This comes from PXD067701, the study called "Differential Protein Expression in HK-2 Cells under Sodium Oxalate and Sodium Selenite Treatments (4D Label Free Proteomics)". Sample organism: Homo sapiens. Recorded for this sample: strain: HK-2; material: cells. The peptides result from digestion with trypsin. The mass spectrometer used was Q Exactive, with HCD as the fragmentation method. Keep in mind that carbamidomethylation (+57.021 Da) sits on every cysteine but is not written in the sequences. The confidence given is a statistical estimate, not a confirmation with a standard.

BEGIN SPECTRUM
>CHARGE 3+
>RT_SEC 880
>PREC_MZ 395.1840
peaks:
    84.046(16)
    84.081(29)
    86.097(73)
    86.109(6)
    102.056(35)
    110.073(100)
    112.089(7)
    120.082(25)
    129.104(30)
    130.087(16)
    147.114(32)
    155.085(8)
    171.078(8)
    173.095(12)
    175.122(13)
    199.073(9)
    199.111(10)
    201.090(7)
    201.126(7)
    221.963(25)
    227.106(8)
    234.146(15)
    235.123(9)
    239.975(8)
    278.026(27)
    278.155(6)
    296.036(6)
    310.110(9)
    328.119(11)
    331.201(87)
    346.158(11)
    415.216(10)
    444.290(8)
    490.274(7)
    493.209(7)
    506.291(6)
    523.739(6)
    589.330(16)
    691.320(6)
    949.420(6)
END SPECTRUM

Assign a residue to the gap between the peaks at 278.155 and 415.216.
Subtraction gives 137.061, which matches the residue mass of histidine (H) (137.059).

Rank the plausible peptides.
- HPEEFEHMK | confident, 99%

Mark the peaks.
147.114 [y1], 278.155 [y2], 415.216 [y3], 691.320 [y5], 949.420 [y7], 523.739 [y8^2], 235.123 [b2], 493.209 [b4], 129.104 [y1-H2O], 130.087 [y1-NH3], 346.158 [b3-H2O], 84.046 [imm E-H2O], 84.081 [imm K-NH3], 102.056 [imm E], 110.073 [imm H], 120.082 [imm F]

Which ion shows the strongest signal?
The annotation at m/z 110.073 is imm H, which stands for the immonium ion of histidine.

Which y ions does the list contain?
y1, y2, y3, y5, y7 and y8.

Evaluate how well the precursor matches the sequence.
Since the calculated m/z is 395.1782, the error works out to +14.7 ppm.

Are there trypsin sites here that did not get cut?
No missed cleavages.